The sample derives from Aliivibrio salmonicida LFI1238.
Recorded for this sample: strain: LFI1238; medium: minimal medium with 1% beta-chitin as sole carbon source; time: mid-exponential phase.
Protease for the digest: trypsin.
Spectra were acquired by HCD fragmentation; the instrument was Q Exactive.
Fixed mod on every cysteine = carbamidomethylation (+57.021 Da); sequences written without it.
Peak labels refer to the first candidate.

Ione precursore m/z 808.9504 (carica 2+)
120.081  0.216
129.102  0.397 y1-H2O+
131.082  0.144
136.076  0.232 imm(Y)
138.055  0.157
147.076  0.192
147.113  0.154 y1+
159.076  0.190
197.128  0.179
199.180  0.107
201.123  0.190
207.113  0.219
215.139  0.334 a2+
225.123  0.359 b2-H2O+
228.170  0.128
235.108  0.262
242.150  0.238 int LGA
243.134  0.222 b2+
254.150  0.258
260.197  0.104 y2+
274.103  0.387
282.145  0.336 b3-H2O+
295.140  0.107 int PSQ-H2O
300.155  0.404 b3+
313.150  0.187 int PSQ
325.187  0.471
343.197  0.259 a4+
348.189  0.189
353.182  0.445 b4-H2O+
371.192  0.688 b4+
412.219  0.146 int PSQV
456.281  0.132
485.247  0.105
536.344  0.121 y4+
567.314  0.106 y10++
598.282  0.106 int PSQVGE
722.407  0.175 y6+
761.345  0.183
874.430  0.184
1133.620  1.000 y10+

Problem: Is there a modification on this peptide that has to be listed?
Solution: No, none to report.

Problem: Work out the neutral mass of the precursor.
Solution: 1615.886 Da = 2 × (m/z − 1.00728).

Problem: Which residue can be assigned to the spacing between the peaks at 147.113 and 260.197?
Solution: The match is leucine or isoleucine (L/I): gap 113.084, residue mass 113.084.

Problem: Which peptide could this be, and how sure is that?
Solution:
* ELGAIPSQVGEYIIK	0.99

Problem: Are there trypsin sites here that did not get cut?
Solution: No.

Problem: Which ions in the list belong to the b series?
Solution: b2, b3 and b4.

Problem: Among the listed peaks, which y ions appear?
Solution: y1, y2, y4, y6 and y10.